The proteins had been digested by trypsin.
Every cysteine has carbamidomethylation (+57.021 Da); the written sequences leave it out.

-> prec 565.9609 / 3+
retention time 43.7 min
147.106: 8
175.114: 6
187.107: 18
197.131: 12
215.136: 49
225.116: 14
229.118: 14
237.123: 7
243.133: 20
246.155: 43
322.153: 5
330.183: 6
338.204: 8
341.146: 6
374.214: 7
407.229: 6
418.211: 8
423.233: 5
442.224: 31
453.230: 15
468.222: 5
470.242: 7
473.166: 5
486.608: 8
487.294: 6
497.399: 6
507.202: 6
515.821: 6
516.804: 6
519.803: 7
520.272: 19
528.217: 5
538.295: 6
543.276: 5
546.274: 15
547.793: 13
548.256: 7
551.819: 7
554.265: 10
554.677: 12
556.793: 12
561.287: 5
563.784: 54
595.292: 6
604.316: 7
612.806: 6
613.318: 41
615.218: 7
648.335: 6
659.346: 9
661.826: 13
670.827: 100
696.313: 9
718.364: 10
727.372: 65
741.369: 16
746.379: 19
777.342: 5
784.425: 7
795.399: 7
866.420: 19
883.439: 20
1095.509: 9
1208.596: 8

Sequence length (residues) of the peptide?
16 amino acid residues.

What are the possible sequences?
ELLDVSGVHSIQGDAR
Probability correct: 0.99

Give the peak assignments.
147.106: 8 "?"
175.114: 6 "?"
187.107: 18 "int VS"
197.131: 12 "?"
215.136: 49 "a2"
225.116: 14 "?"
229.118: 14 "int LD"
237.123: 7 "?"
243.133: 20 "b2"
246.155: 43 "y2"
322.153: 5 "?"
330.183: 6 "y6(2+)"
338.204: 8 "b3-H2O"
341.146: 6 "?"
374.214: 7 "?"
407.229: 6 "?"
418.211: 8 "y4"
423.233: 5 "?"
442.224: 31 "y8(2+)"
453.230: 15 "b4-H2O"
468.222: 5 "?"
470.242: 7 "?"
473.166: 5 "?"
486.608: 8 "?"
487.294: 6 "?"
497.399: 6 "?"
507.202: 6 "?"
515.821: 6 "?"
516.804: 6 "?"
519.803: 7 "?"
520.272: 19 "y10(2+)"
528.217: 5 "?"
538.295: 6 "?"
543.276: 5 "?"
546.274: 15 "y5"
547.793: 13 "?"
548.256: 7 "?"
551.819: 7 "?"
554.265: 10 "?"
554.677: 12 "?"
556.793: 12 "?"
561.287: 5 "?"
563.784: 54 "y11(2+)"
595.292: 6 "?"
604.316: 7 "y12-H2O(2+)"
612.806: 6 "?"
613.318: 41 "y12(2+)"
615.218: 7 "?"
648.335: 6 "?"
659.346: 9 "y6"
661.826: 13 "y13-H2O(2+)"
670.827: 100 "y13(2+)"
696.313: 9 "?"
718.364: 10 "y14-H2O(2+)"
727.372: 65 "y14(2+)"
741.369: 16 "?"
746.379: 19 "y7"
777.342: 5 "?"
784.425: 7 "?"
795.399: 7 "?"
866.420: 19 "y8-NH3"
883.439: 20 "y8"
1095.509: 9 "?"
1208.596: 8 "y12-NH3"

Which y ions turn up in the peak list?
y2, y4, y5, y6, y7, y8, y10, y11, y12, y13 and y14.

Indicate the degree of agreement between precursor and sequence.
Computed m/z 565.9602, giving +1.2 ppm error.

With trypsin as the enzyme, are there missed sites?
No, none.

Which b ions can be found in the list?
b2.